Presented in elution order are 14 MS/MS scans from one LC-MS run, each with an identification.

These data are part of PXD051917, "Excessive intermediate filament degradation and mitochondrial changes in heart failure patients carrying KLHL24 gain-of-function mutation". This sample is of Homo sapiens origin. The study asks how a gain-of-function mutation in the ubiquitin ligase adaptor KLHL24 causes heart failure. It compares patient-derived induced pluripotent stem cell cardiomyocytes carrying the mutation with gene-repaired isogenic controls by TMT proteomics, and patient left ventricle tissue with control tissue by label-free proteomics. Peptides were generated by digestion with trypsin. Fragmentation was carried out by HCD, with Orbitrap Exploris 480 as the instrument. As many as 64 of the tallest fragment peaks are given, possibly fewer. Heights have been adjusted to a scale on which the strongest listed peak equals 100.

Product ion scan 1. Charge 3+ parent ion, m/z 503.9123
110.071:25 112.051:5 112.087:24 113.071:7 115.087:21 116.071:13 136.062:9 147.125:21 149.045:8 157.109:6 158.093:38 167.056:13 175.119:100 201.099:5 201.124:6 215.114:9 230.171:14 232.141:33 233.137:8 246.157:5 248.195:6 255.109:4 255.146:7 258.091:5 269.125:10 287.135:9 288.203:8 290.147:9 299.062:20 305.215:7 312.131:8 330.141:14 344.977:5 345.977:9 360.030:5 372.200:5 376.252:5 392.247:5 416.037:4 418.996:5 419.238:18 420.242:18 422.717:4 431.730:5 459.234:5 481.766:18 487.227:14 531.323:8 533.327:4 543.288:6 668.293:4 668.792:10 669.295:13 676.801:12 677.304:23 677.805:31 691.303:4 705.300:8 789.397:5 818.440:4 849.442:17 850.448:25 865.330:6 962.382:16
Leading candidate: [TMTpro]-SRPC[Carbamidomethyl]GPC[Carbamidomethyl]SER [almost certain]
Peak annotations: 175.119 y1; 705.300 y6; 865.330 y7; 962.382 y8; 392.247 b1; 431.730 b5^2; 157.109 y1-H2O; 158.093 y1-NH3; 287.135 y2-NH3; 531.323 b2-NH3; 112.087 imm. R-NH3; 305.215 intact tag

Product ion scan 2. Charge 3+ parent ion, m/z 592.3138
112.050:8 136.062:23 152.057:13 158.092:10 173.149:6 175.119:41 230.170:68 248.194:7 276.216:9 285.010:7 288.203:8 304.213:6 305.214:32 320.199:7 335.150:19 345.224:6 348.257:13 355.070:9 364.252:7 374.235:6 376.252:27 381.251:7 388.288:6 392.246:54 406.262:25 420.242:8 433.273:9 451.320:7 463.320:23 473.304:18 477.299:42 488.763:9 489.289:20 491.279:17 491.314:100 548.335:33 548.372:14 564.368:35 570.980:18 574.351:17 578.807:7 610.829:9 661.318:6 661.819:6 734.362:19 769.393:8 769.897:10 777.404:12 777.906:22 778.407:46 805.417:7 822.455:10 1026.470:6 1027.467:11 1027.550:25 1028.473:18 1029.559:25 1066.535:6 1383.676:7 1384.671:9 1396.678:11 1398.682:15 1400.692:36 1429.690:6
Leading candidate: [TMTpro]-ADQDSEAM[Oxidation]K[TMTpro]R [highly likely]
Peak annotations: 175.119 y1; 304.213 y2^2; 578.807 y7^2; 376.252 b1; 491.279 b2; 734.362 b4; 158.092 y1-NH3; 348.257 a1; 570.980 p-CH4SO^3; 305.214 intact tag

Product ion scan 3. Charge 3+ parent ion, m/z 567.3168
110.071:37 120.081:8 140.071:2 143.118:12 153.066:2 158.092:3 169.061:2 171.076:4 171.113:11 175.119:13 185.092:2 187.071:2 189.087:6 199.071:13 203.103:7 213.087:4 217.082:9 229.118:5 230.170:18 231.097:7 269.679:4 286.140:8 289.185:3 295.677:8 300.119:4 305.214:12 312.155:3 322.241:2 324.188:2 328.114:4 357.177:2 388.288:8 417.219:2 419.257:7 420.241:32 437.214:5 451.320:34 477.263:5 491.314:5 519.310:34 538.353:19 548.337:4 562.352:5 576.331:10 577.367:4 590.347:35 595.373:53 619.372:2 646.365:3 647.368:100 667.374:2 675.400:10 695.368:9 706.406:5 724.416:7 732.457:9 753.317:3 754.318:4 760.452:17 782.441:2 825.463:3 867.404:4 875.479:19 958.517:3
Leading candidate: [TMTpro]-DVAGLDTEGSK[TMTpro] [almost certain]
Peak annotations: 451.320 y1; 538.353 y2; 269.679 y2^2; 595.373 y3; 724.416 y4; 825.463 y5; 420.241 b1; 519.310 b2; 590.347 b3; 647.368 b4; 760.452 b5; 875.479 b6; 577.367 y3-H2O; 289.185 y3-H2O^2; 706.406 y4-H2O; 958.517 b7-H2O; 491.314 a2; 562.352 a3; 619.372 a4; 732.457 a5; 143.118 int VA-CO; 169.061 int EG-H2O; 171.113 int VA; 187.071 int EG; 189.087 int DT-CO; 199.071 int DT-H2O; 203.103 int TE-CO; 213.087 int TE-H2O; 217.082 int DT; 229.118 int LD; 231.097 int TE; 286.140 int GLD; 357.177 int AGLD; 305.214 intact tag

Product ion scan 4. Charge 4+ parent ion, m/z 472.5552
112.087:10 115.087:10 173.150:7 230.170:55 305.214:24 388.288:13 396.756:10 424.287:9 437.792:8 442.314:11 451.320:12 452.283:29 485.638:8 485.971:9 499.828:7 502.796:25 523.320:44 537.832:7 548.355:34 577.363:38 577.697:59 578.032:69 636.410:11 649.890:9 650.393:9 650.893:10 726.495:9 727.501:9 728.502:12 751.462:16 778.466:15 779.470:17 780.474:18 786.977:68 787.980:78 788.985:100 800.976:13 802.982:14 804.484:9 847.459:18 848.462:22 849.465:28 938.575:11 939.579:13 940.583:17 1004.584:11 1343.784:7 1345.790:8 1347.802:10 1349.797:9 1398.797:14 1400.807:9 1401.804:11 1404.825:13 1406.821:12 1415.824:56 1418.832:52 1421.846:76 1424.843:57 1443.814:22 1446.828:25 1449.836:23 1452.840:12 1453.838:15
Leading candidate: [TMTpro]-FAIRPDK[TMTpro]K[TMTpro] [highly likely]
Peak annotations: 451.320 y1; 442.314 y2^2; 499.828 y3^2; 548.355 y4^2; 452.283 b1; 523.320 b2; 636.410 b3; 396.756 b4^2; 1004.584 b6; 502.796 b6^2; 424.287 a1; 112.087 imm. R-NH3; 305.214 intact tag

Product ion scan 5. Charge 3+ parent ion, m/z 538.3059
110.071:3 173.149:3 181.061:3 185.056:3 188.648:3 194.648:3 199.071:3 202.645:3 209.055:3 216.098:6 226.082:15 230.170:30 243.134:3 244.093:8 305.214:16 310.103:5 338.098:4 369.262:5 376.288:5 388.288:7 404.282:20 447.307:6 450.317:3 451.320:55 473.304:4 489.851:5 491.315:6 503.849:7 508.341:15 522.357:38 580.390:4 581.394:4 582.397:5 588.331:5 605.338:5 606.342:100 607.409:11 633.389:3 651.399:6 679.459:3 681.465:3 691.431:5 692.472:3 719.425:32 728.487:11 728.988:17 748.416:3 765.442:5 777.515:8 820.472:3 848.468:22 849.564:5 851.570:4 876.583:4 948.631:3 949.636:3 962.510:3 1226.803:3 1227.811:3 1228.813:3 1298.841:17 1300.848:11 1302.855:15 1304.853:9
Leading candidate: [TMTpro]-VSDLENEAK[TMTpro] [almost certain]
Peak annotations: 451.320 y1; 522.357 y2; 651.399 y3; 765.442 y4; 404.282 b1; 491.315 b2; 606.342 b3; 719.425 b4; 848.468 b5; 962.510 b6; 633.389 y3-H2O; 748.416 y4-NH3; 473.304 b2-H2O; 588.331 b3-H2O; 376.288 a1; 691.431 a4; 820.472 a5; 216.098 int EN-CO; 226.082 int EN-H2O; 243.134 int LE; 244.093 int EN; 305.214 intact tag

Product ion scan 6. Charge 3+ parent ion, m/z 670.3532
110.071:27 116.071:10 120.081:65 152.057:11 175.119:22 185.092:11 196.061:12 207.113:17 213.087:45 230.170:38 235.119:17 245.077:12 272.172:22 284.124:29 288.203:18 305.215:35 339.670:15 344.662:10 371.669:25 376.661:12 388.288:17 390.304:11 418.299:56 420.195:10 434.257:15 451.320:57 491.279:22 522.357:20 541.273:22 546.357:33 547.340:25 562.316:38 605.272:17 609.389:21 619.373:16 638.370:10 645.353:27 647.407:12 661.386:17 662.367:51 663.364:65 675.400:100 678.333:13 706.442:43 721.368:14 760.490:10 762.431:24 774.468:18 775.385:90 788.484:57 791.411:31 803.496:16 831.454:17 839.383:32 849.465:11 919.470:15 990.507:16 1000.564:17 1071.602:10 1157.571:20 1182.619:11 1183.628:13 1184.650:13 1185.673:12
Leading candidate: [TMTpro]-LQELPDAVPHGEM[Oxidation]PR [almost certain]
Peak annotations: 175.119 y1; 272.172 y2; 605.272 y5; 371.669 y6^2; 839.383 y7; 420.195 y7^2; 418.299 b1; 546.357 b2; 675.400 b3; 788.484 b4; 1000.564 b6; 1071.602 b7; 541.273 y5-CH4SO; 678.333 y6-CH4SO; 339.670 y6-CH4SO^2; 775.385 y7-CH4SO; 1157.571 y11-CH4SO; 390.304 a1; 647.407 a3; 760.490 a4; 284.124 int PDA; 110.071 imm. H; 305.215 intact tag

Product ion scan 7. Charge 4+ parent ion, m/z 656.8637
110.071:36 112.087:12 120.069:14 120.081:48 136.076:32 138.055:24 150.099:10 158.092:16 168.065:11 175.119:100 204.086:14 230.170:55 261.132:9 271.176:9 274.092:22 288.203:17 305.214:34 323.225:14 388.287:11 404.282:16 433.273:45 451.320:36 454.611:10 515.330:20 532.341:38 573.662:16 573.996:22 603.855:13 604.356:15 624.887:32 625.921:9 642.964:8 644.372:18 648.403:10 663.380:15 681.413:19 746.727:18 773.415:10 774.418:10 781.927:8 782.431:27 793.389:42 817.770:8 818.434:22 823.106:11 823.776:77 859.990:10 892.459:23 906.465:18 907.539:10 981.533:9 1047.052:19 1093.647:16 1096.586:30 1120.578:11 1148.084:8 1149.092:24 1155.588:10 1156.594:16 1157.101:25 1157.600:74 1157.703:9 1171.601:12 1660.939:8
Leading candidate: [TMTpro]-QVMQDELDRK[TMTpro]EEQVLR [almost certain]
Peak annotations: 175.119 y1; 288.203 y2; 515.330 y4; 644.372 y5; 773.415 y6; 681.413 y8^2; 454.611 y8^3; 859.990 y11^2; 573.662 y11^3; 981.533 y13^2; 1047.052 y14^2; 1096.586 y15^2; 433.273 b1; 532.341 b2; 663.380 b3; 906.465 b5; 746.727 b13^3; 158.092 y1-NH3; 271.176 y2-NH3; 774.418 b4-NH3; 112.087 imm. R-NH3; 305.214 intact tag; 573.996 y11^3 isotope

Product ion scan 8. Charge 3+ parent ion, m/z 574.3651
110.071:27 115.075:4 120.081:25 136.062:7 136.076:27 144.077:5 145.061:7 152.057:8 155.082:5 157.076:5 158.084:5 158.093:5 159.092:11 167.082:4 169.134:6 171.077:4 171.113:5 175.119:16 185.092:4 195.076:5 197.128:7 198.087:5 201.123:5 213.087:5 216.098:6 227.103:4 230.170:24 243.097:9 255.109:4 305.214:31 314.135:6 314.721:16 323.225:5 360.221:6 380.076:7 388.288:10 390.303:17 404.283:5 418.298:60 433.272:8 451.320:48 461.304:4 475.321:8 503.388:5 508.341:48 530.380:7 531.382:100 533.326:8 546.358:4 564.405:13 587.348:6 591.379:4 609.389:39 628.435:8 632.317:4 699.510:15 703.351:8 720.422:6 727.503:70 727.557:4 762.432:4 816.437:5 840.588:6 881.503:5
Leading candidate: [TMTpro]-ILPVLGSQTGK[TMTpro] [almost certain]
Peak annotations: 451.320 y1; 508.341 y2; 609.389 y3; 881.503 y6; 418.298 b1; 531.382 b2; 628.435 b3; 727.503 b4; 840.588 b5; 591.379 y3-H2O; 720.422 y4-NH3; 360.221 y4-H2O^2; 587.348 y9-NH3^2; 390.303 a1; 503.388 a2; 699.510 a4; 145.061 int GS; 169.134 int PV-CO; 171.113 int LG; 197.128 int PV; 198.087 int SQ-H2O; 216.098 int SQ; 305.214 intact tag

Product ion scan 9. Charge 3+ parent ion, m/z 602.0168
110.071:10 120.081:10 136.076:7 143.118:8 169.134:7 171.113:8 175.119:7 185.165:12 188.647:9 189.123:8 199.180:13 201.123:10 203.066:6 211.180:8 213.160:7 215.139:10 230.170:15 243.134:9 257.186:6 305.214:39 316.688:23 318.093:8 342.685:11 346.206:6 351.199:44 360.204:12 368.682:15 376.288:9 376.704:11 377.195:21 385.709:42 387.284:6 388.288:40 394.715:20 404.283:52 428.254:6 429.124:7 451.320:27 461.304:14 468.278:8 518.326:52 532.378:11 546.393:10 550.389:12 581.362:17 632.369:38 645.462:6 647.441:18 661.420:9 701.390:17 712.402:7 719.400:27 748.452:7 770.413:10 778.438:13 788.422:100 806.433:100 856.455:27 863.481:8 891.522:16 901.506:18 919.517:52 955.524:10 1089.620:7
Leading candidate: [TMTpro]-YLMSGVMAPVK[TMTpro] [highly likely]
Peak annotations: 451.320 y1; 550.389 y2; 647.441 y3; 468.278 b1; 581.362 b2; 712.402 b3; 856.455 b5; 955.524 b6; 532.378 y2-H2O; 136.076 imm. Y; 305.214 intact tag

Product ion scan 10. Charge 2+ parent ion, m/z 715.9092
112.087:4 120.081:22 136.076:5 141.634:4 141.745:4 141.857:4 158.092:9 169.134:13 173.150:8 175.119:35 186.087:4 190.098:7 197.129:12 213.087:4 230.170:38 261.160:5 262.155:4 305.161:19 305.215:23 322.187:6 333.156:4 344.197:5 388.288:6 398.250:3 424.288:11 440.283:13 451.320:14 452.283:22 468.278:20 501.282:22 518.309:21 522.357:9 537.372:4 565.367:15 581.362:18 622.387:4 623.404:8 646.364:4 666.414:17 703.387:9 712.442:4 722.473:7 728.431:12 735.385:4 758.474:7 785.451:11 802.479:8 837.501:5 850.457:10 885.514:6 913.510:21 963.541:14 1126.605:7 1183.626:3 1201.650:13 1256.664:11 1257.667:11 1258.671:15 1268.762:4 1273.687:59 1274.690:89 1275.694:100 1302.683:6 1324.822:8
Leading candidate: [TMTpro]-YLFGQPVFR [almost certain]
Peak annotations: 175.119 y1; 322.187 y2; 518.309 y4; 646.364 y5; 703.387 y6; 850.457 y7; 963.541 y8; 468.278 b1; 581.362 b2; 728.431 b3; 785.451 b4; 913.510 b5; 158.092 y1-NH3; 305.161 y2-NH3; 501.282 y4-NH3; 440.283 a1; 885.514 a5; 333.156 int FGQ; 344.197 int PVF; 112.087 imm. R-NH3; 120.081 imm. F; 136.076 imm. Y; 305.215 intact tag
Likely also present: [TMTpro]-FLTPLK[TMTpro]DVTAK[TMTpro], charge 3, m/z 715.79; its peaks: 451.320 y1; 522.357 y2; 565.367 b2; 623.404 y3; 666.414 b3; 722.473 y4; 837.501 y5

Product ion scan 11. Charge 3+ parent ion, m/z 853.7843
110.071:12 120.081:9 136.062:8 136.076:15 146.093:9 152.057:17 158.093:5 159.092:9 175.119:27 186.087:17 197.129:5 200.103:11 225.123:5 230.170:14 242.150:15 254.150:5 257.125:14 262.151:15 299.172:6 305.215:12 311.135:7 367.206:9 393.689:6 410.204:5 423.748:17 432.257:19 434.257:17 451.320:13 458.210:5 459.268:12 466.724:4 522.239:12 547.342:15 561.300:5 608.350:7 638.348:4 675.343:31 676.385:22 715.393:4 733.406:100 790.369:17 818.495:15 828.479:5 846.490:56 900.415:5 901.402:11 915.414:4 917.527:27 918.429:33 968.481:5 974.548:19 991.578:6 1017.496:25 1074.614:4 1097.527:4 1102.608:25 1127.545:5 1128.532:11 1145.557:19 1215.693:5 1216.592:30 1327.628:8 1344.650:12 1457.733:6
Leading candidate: [TMTpro]-ELEGLAGQLQAQVQDNEGLSR [almost certain]
Peak annotations: 175.119 y1; 262.151 y2; 432.257 y4; 561.300 y5; 675.343 y6; 790.369 y7; 918.429 y8; 1017.496 y9; 1145.557 y10; 1216.592 y11; 1344.650 y12; 1457.733 y13; 434.257 b1; 547.342 b2; 676.385 b3; 733.406 b4; 846.490 b5; 917.527 b6; 974.548 b7; 1102.608 b8; 1215.693 b9; 158.093 y1-NH3; 900.415 y8-H2O; 901.402 y8-NH3; 1127.545 y10-H2O; 1128.532 y10-NH3; 1327.628 y12-NH3; 715.393 b4-H2O; 828.479 b5-H2O; 818.495 a5; 1074.614 a8; 186.087 int GQ; 200.103 int QA; 242.150 int QL; 257.125 int AGQ; 299.172 int GQL; 305.215 intact tag

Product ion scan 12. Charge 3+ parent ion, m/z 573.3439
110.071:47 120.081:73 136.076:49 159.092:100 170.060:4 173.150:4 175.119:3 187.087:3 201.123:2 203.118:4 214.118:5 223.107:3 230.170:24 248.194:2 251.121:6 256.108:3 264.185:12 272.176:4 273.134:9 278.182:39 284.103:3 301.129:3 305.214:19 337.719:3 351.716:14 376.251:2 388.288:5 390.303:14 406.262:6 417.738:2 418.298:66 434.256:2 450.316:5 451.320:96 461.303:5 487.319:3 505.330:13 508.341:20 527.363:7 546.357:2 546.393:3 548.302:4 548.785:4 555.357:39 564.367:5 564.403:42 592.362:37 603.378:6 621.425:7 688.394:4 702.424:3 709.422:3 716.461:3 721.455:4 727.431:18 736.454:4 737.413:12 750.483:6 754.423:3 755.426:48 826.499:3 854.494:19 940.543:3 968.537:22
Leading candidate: [TMTpro]-ISSYVNWIK[TMTpro] [almost certain]
Peak annotations: 451.320 y1; 564.403 y2; 750.483 y3; 418.298 b1; 505.330 b2; 592.362 b3; 755.426 b4; 854.494 b5; 968.537 b6; 546.393 y2-H2O; 487.319 b2-H2O; 737.413 b4-H2O; 390.303 a1; 564.367 a3; 727.431 a4; 826.499 a5; 940.543 a6; 214.118 int VN; 273.134 int NW-CO; 301.129 int NW; 136.076 imm. Y; 159.092 imm. W; 305.214 intact tag

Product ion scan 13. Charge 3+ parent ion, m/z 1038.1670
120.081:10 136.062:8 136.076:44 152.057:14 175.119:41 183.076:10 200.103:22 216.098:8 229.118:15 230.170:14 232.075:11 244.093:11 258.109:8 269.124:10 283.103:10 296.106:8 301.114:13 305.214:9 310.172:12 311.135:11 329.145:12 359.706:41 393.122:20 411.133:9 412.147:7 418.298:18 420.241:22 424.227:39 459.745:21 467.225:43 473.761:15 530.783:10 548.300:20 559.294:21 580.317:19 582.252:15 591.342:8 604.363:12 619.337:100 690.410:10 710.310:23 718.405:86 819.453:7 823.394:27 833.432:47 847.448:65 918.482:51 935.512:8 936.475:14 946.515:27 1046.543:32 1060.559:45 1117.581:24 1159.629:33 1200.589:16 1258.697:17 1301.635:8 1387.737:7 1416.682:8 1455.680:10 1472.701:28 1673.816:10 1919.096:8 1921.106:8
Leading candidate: [TMTpro]-DQAVEAQAC[Carbamidomethyl]YSLGNTYTLLQDYER [almost certain]
Peak annotations: 175.119 y1; 467.225 y3; 582.252 y4; 710.310 y5; 823.394 y6; 936.475 y7; 1200.589 y9; 1301.635 y10; 1472.701 y12; 420.241 b1; 548.300 b2; 619.337 b3; 718.405 b4; 847.448 b5; 918.482 b6; 1046.543 b7; 1117.581 b8; 1455.680 y12-NH3; 591.342 a3; 690.410 a4; 819.453 a5; 200.103 int QA; 216.098 int NT; 229.118 int VE; 232.075 int AC[Carbamidomethyl]; 244.093 int QD; 311.135 int EAQ-H2O; 329.145 int EAQ; 393.122 int C[Carbamidomethyl]YS-H2O; 411.133 int C[Carbamidomethyl]YS; 136.076 imm. Y; 305.214 intact tag

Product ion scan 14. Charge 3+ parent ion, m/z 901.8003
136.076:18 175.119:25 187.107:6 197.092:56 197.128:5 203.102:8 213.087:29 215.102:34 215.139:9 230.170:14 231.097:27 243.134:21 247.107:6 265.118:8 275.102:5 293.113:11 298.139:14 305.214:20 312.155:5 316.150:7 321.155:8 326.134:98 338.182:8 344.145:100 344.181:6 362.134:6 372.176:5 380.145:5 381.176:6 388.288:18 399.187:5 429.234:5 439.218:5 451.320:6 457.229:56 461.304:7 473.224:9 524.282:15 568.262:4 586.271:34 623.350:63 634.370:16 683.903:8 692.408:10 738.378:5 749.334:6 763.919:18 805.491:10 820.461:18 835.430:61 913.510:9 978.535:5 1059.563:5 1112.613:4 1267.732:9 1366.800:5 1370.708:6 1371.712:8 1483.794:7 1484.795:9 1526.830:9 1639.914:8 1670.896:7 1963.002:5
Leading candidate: [Acetyl]-ATELEYESVLC[Carbamidomethyl]VK[TMTpro]PDVSVYR [almost certain]
Peak annotations: 175.119 y1; 338.182 y2; 524.282 y4; 623.350 y5; 738.378 y6; 835.430 y7; 1267.732 y8; 634.370 y8^2; 1366.800 y9; 683.903 y9^2; 1526.830 y10; 763.919 y10^2; 1639.914 y11; 820.461 y11^2; 913.510 y13^2; 1059.563 y15^2; 215.102 b2; 344.145 b3; 457.229 b4; 586.271 b5; 749.334 b6; 321.155 y2-NH3; 197.092 b2-H2O; 326.134 b3-H2O; 439.218 b4-H2O; 568.262 b5-H2O; 187.107 a2; 316.150 a3; 429.234 a4; 203.102 int TE-CO; 213.087 int PD; 215.139 int EL-CO; 231.097 int TE; 243.134 int EL; 265.118 int EY-CO; 275.102 int EY-H2O; 293.113 int EY; 312.155 int PDV; 344.181 int TEL; 362.134 int YES-H2O; 372.176 int ELE; 380.145 int YES; 399.187 int PDVS; 473.224 int TELE; 692.408 int C[Carbamidomethyl]VK[TMTpro]; 805.491 int LC[Carbamidomethyl]VK[TMTpro]; 136.076 imm. Y; 305.214 intact tag